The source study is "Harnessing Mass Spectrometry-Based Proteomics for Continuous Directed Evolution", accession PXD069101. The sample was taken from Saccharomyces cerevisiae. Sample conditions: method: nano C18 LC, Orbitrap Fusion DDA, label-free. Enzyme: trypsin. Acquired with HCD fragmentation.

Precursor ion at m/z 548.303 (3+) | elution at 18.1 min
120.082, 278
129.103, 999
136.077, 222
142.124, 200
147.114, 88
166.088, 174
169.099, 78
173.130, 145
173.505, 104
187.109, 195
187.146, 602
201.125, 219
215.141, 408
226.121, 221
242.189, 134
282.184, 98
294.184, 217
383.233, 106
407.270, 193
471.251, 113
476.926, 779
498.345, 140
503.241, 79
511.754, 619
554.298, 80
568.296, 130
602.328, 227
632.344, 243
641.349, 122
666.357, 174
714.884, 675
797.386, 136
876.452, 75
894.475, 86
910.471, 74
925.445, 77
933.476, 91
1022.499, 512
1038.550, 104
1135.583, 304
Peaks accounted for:
immonium F: 120.082
y1: 166.088
a2: 187.146
b2: 215.141
y2: 294.184
y3: 407.270
y12³⁺: 476.926
y10²⁺: 602.328
y11²⁺: 666.357
y12²⁺: 714.884
Assignment: ITPQAERPVEDLKF
Estimated probability: 90%
Also possible: nothing close
Modified residues: none; Calculated monoisotopic mass: 1641.8726 Da; Share of listed intensity explained: 39%; Bond coverage: 6 of 13; From protein: Alpha-ketoglutarate-dependent sulfonate dioxygenase (JLP1, Q12358); Peptide ends: one end was not made by the enzyme; Order not fixed by the main ion series: I1-T2, A5-D11